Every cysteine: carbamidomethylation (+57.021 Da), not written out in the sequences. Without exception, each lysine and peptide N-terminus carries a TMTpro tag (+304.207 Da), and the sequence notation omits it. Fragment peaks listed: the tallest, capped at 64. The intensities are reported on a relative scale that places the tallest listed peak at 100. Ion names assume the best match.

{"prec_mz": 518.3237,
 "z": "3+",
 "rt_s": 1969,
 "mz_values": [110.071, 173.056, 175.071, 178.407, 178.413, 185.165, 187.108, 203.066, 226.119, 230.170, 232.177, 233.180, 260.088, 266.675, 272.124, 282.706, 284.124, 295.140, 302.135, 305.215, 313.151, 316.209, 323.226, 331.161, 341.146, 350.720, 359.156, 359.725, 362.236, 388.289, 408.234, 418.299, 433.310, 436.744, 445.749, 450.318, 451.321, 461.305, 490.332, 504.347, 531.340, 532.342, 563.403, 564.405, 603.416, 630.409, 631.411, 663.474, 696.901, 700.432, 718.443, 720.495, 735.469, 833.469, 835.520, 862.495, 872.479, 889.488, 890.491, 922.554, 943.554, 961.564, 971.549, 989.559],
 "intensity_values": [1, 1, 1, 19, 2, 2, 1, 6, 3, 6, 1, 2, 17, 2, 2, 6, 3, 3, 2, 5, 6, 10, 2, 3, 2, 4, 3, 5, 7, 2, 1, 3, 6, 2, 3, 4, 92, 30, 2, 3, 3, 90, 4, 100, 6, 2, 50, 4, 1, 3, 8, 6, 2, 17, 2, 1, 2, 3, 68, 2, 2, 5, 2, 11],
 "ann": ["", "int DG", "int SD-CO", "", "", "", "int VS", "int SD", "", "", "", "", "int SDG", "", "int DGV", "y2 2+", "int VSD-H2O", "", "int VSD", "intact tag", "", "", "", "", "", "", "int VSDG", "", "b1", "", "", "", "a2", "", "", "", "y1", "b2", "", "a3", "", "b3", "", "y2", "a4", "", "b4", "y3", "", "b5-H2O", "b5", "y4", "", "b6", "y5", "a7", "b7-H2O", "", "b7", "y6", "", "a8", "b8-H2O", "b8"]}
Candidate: GVAVSDGVIK
Estimated confidence: almost certain
Chemical formula: C57[13C]14H123N13[15N]4O20
Monoisotopic mass: 1551.9481 Da
Error: +0.7 ppm
Explained intensity: 84%
Backbone bonds with an ion: 9 of 9
Protein: Cofilin-1 (CFL1, P23528)
Position in protein: 4-13
Organism: Homo sapiens
Precursor neutral mass: 1551.949 Da
Peptide ends: one end was not made by the enzyme
Residues whose order the peaks leave open: none

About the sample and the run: Source species: Homo sapiens. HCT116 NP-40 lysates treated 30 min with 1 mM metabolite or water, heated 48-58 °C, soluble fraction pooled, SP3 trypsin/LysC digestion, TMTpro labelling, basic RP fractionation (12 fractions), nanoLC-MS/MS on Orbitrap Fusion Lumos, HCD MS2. Sample conditions: strain: HCT116; material: cell lysate; extract: soluble fraction after 48-58 °C heat gradient; multiplexed treatments: water control, O-acetyl-ADP-ribose, ADP-ribose, nicotinamide, NAD, AMP (1 mM each). Protease: trypsin. Instrument and fragmentation method: Orbitrap Fusion Lumos, HCD.